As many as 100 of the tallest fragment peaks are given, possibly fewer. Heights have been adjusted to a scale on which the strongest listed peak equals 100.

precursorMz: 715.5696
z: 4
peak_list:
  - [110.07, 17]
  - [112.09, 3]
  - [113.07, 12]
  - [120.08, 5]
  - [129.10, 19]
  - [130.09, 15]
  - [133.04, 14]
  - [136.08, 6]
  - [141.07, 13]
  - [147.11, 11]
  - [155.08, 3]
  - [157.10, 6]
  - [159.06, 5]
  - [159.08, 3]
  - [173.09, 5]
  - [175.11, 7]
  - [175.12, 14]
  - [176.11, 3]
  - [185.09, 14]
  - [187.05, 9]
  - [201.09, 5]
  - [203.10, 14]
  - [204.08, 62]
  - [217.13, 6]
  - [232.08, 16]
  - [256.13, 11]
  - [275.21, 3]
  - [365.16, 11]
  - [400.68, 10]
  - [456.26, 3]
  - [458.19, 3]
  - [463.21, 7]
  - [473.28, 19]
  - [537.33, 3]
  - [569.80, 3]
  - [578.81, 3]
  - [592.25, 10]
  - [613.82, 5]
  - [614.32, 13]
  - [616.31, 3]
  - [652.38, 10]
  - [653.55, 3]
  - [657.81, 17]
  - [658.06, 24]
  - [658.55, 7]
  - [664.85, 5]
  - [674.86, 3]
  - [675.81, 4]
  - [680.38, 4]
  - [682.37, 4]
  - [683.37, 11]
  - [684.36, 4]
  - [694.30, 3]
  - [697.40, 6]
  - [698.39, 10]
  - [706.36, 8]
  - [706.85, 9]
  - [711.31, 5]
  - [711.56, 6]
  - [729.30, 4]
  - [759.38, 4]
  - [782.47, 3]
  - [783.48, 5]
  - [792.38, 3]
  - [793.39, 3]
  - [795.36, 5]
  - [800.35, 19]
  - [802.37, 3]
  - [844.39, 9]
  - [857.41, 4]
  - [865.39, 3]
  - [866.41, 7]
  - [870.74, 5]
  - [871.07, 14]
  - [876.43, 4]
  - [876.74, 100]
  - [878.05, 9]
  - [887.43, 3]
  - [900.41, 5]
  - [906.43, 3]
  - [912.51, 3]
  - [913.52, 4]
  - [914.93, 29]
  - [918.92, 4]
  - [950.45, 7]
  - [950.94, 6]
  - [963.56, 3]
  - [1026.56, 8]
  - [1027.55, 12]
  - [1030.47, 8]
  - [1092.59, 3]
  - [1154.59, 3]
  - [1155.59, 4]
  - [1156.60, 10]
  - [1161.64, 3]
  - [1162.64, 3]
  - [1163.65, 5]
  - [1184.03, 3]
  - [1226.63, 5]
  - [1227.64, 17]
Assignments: 175.12 y1, 463.21 y3, 592.25 y4, 729.30 y5, 365.16 y5²⁺, 800.35 y6, 400.68 y6²⁺, 458.19 y7²⁺, 918.92 y15²⁺, 795.36 y19³⁺, 844.39 y20³⁺, 876.74 y21³⁺, 657.81 y21⁴⁺, 900.41 y22³⁺, 232.08 b2, 1030.47 b17²⁺, 1184.03 y19-NH3²⁺, 133.04 a1, 204.08 a2, 711.31 p-NH3⁴⁺, 792.38 int PFYNNR, 110.07 imm(H), 112.09 imm(R-NH3), 120.08 imm(F), 136.08 imm(Y), 658.06 y21⁴⁺ isotope, 711.56 p-NH3⁴⁺ isotope
Ranked matches:
* C(cam)APFYNNRPWRPAEGQDAHEC(cam)QR, confident, 99%
Formula: C121H175N41O37S2; Intensity explained: 44%; Cleavages seen: 11 of 22; Protein match: Laminin subunit beta-3 (LAMB3, Q13751); Location: 293-315; Organism: Homo sapiens; Stretches of unproven order: Y5-R8, P9-Q16, C21-Q22

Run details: Origin (species): Homo sapiens. Conditions of this sample: material: integrin adhesion complexes from keratinocytes; time: 72 h culture; extract: DTBP-crosslinked integrin adhesion complex isolation, in-gel trypsin digestion. Protein cleavage by trypsin. The spectra were recorded on Q Exactive HF.